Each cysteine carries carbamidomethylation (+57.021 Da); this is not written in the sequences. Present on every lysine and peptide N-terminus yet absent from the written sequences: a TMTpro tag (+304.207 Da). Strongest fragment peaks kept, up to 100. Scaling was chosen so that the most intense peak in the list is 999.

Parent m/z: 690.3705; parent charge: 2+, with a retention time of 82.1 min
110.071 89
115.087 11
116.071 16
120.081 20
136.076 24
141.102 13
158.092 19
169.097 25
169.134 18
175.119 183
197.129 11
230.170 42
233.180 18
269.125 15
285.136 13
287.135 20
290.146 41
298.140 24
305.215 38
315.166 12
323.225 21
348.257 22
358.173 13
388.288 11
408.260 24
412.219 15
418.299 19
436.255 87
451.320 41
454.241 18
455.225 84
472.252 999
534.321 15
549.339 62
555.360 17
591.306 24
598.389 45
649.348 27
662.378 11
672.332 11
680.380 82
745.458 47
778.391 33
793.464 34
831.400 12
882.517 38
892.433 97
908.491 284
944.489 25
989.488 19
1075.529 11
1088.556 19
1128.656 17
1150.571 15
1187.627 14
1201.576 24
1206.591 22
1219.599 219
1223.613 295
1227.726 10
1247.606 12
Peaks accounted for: y1+ = 175.119, y4+ = 472.252, y7+ = 831.400, y8+ = 944.489, b1+ = 436.255, b2+ = 549.339, b3+ = 680.380, b4+ = 793.464, b5+ = 908.491, y1-NH3+ = 158.092, y2-NH3+ = 287.135, y3-NH3+ = 358.173, y4-H2O+ = 454.241, y4-NH3+ = 455.225, y5-H2O++ = 285.136, a1+ = 408.260, PA-CO internal = 141.102, PA internal = 169.097, PAE internal = 298.140, tag ion = 305.215
Peptide matches:
* MLMLDPAER, probability 99%
Chemical formula: C53[13C]7H103N13[15N]2O17S2; Precursor error: -0.6 ppm; Intensity explained: 58%; Backbone bonds with an ion: 6 of 8; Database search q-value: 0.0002; Protein: Peripheral plasma membrane protein CASK (Cask, Q62915); Location: 256-264; Precursor neutral mass: 1378.726 Da; Order not shown by the fragments: P6-E8

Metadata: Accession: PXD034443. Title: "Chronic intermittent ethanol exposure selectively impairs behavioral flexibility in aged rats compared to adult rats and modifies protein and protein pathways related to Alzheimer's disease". organism=Rattus norvegicus. Proteolysis: trypsin. The instrument used was Q Exactive HF.